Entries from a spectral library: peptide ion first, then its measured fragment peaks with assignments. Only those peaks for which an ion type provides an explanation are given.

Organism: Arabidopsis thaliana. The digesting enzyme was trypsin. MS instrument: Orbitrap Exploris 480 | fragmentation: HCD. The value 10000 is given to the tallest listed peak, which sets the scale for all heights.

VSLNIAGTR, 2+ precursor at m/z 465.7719
129.1147 : 1533 [immonium R]
158.0924 : 1762 [y1-NH3]
159.1125 : 2903 [a2]
169.0967 : 5416 [b2-H2O]
175.1188 : 9607 [y1]
187.1073 : 2965 [b2]
276.1678 : 1307 [y2]
315.1726 : 2239 [y3-H2O]
333.1911 : 3714 [y3]
386.2132 : 1577 [y4-H2O]
387.1930 : 1482 [y4-NH3]
404.2265 : 10000 [y4]
456.7682 : 2294 [precursor-H2O²⁺]
517.3131 : 3437 [y5]
631.3513 : 7812 [y6]
744.4395 : 3329 [y7]
831.4648 : 5314 [y8]
Confidence: 99%

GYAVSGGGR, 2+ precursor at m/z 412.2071
136.0753 : 10000 [immonium Y]
158.0914 : 1078 [y1-NH3]
175.1185 : 2761 [y1]
193.0964 : 5874 [a2]
221.0915 : 3325 [b2]
232.1391 : 1495 [y2]
292.1286 : 2083 [b3]
346.1852 : 861 [y4]
433.2137 : 5615 [y5]
532.2819 : 1689 [y6]
603.3216 : 3079 [y7]
Confidence: 99%

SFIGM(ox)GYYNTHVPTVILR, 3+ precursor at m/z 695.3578
120.0808 : 4993 [immonium F]
136.0757 : 3179 [immonium Y]
143.1178 : 1116 [int IG-CO]
158.0918 : 414 [y1-NH3]
169.1336 : 509 [int VP-CO]
171.1133 : 859 [int IG]
173.1278 : 827 [int TV-CO]
175.1184 : 2537 [y1]
197.1283 : 648 [int VP]
199.1078 : 482 [int PT]
201.1228 : 1289 [int TV]
205.0637 : 488 [int GM(ox)]
207.1127 : 9111 [a2]
235.1075 : 4329 [b2]
237.1322 : 369 [int HV]
239.1121 : 327 [int TH]
278.1118 : 457 [int YN]
288.2027 : 486 [y2]
348.1911 : 346 [b3]
379.1600 : 355 [int YNT]
401.2856 : 584 [y3]
405.2086 : 556 [b4]
575.3331 : 545 [y10²⁺]
656.8728 : 785 [y11²⁺]
698.4564 : 10000 [y6]
758.4108 : 640 [y13-NH3²⁺]
766.9209 : 1587 [y13²⁺]
797.5323 : 2225 [y7]
836.9457 : 2050 [y15-CH4SO²⁺]
860.4426 : 619 [y15-NH3²⁺]
868.9480 : 2260 [y15²⁺]
925.4762 : 750 [y16²⁺]
934.5957 : 1967 [y8]
1035.6302 : 1077 [y9]
1149.6664 : 1226 [y10]
1312.7456 : 774 [y11]
Confidence: 99%

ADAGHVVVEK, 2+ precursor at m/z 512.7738
129.1024 : 10000 [y1-H2O]
130.0860 : 3979 [y1-NH3]
147.1129 : 7927 [y1]
159.0762 : 1760 [a2]
187.0705 : 2534 [b2]
195.0869 : 1854 [int GH]
258.1453 : 1572 [y2-H2O]
266.1237 : 1374 [int AGH]
276.1562 : 2753 [y2]
355.7139 : 1583 [y6²⁺]
375.2277 : 1468 [y3]
384.2230 : 1817 [y7²⁺]
419.7392 : 2130 [y8²⁺]
424.1960 : 1241 [a5]
452.1879 : 1230 [b5]
474.2912 : 1395 [y4]
477.2527 : 1324 [y9²⁺]
551.2555 : 3403 [b6]
573.3649 : 2201 [y5]
650.3266 : 2285 [b7]
710.4067 : 1137 [y6]
749.3947 : 1080 [b8]
Confidence: 99%